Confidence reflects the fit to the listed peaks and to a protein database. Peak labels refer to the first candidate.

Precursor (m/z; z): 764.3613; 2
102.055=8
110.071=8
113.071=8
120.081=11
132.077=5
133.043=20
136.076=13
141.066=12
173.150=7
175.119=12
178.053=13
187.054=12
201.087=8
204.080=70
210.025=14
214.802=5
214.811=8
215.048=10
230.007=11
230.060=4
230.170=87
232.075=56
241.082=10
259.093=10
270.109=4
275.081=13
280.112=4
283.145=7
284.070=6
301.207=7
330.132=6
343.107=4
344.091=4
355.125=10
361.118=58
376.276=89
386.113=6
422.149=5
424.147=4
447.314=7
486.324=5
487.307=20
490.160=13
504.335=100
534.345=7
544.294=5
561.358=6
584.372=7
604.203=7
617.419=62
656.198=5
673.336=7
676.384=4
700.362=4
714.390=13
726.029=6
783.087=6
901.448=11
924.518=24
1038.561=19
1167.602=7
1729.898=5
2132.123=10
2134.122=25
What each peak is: y1 (376.28); y2 (504.34); y3 (617.42); y5 (924.52); y6 (1038.56); y7 (1167.60); b2 (232.08); b3 (361.12); b4 (490.16); b5 (604.20); y2-H2O (486.32); y2-NH3 (487.31); b3-H2O (343.11); a1 (133.04); a2 (204.08); internal AE (201.09); internal EE-H2O (241.08); internal EE (259.09); internal NC(cam) (275.08); internal AEE (330.13); internal NC(cam)F (422.15); imm E (102.06); imm F (120.08); cleaved tag (230.17)
Rank 1: C(cam)AEENC(cam)FIQK(tmt) (99%)
Chemical formula: C61[13C]4H103N16[15N]O21S2 | Calculated mass: 1526.7060 Da | Matched intensity: 69% | Cleavages seen: 7 of 9 | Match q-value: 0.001 | From protein: Complement C3 (C3, P01024) | Position in protein: 1513-1522 | Taxon: Homo sapiens | Measured neutral mass: 1526.708 Da | Order taken from the database: C1-A2, C6-F7

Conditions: Sampled organism(s): Homo sapiens. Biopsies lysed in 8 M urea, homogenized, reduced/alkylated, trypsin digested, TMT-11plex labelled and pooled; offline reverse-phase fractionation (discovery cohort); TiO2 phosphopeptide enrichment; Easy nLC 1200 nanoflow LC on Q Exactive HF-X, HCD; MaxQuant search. Sample conditions: material: esophageal biopsy; multiplexed: Barrett's esophagus, paired adjacent normal and non-Barrett's control biopsies. The digest was prepared with trypsin. Data were collected on Q Exactive HF-X. The peak lists were processed by MaxQuant, which moves fragments of known charge to their 1+ m/z.